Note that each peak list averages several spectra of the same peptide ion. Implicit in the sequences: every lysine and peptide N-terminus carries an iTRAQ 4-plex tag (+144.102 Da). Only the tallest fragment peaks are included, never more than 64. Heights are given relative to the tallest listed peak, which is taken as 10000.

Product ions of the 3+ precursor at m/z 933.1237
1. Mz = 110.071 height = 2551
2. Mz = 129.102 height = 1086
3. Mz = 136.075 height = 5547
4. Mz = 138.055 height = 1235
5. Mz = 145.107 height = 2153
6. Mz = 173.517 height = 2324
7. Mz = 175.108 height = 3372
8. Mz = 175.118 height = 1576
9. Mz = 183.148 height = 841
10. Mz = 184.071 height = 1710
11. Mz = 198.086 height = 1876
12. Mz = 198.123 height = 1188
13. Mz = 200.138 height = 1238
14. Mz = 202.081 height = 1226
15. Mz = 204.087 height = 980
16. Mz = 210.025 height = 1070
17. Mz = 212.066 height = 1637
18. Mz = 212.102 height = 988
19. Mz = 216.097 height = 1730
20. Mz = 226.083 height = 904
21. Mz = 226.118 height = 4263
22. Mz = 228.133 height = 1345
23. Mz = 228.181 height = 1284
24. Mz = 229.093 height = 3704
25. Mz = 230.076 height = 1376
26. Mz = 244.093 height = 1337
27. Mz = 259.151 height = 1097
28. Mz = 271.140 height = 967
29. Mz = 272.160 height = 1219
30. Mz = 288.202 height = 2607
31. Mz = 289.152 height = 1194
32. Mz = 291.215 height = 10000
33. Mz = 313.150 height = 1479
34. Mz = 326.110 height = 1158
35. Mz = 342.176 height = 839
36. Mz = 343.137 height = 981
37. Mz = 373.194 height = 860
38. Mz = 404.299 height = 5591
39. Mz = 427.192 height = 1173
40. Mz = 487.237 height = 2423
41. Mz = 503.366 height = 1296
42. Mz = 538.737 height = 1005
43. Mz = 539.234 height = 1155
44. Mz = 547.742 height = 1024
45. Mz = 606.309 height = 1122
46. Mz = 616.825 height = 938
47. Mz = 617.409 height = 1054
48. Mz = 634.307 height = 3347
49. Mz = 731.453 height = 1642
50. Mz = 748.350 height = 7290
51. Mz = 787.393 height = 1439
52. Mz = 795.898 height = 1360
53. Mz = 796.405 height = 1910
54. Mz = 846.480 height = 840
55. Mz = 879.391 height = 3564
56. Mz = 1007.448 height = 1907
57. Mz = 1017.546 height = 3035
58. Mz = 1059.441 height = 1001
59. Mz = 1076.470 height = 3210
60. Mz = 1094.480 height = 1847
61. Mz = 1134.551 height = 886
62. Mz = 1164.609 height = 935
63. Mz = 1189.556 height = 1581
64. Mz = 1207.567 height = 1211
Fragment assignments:
291.215	y1+ +K
404.299	y2+ +I
503.366	y3+ +V
617.409	y4+ +N
731.453	y5+ +N
846.480	y6+ +D
1017.546	y8+ +GN
1164.609	y9+ +F
795.898	y13++
259.151	b1+ +N
373.194	b2+ +N
487.237	b3+ +N
634.307	b4+ +F
748.350	b5+ +N
879.391	b6+ +M
1007.448	b7+ +Q
1094.480	b8+ +S
1207.567	b9+ +L
787.393	y13-NH3++
1076.470	b8-H2O+
1189.556	b9-H2O+
606.309	a4+
184.071	SN-H2O internal
198.086	QS-H2O internal
198.123	PQ-CO internal
202.081	SN internal
216.097	QS internal
226.118	PQ internal
229.093	NN internal
230.076	ND internal
313.150	PQS internal
427.192	PQSN internal
145.107	tag ion
796.405	y13++ 13C
First choice: NNNFNMQSLPQSNFGNDNNVIK
Chance of being right: 0.99
Molecular formula: C113[13C]6H185N35[15N]2O39S
Backbone bonds with an ion: 17 of 21

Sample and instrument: Species of origin: Plasmodium falciparum. Fragmentation was carried out by HCD.